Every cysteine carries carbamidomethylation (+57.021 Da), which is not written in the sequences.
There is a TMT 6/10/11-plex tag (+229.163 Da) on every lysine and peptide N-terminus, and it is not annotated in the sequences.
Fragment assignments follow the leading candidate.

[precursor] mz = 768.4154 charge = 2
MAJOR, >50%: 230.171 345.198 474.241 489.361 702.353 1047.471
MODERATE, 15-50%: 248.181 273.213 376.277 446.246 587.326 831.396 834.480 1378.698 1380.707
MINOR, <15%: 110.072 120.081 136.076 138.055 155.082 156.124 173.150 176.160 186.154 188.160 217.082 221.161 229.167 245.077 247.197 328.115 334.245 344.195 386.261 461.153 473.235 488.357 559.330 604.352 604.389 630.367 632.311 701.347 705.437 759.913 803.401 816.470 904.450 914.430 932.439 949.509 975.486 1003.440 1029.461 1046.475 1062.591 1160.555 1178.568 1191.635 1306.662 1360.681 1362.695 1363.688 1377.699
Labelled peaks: internal TD = 217.082, whole tag = 230.171, internal N[Deamidated]E = 245.077, b1 = 345.198, y1 = 376.277, a2 = 446.246, internal N[Deamidated]ETD = 461.153, b2 = 474.241, y2 = 489.361, a3 = 559.330, b3 = 587.326, y3 = 604.389, b4 = 702.353, y4 = 705.437, a5 = 803.401, y5-18 = 816.470, b5 = 831.396, y5 = 834.480, a6 = 904.450, b6-18 = 914.430, b6 = 932.439, y6 = 949.509, b7-18 = 1029.461, b7 = 1047.471, y7 = 1062.591, b8 = 1160.555, y8 = 1191.635
Suggested sequence: DEIN[Deamidated]ETDLK (near certain)
PTMs: deamidation on N4
Precursor error: +2.0 ppm
Explained intensity: 78%
Observed mass: 1534.816 Da

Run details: Biological source: Mus musculus. Experimental condition: strain: C57BL/6J; material: pancreatic islets.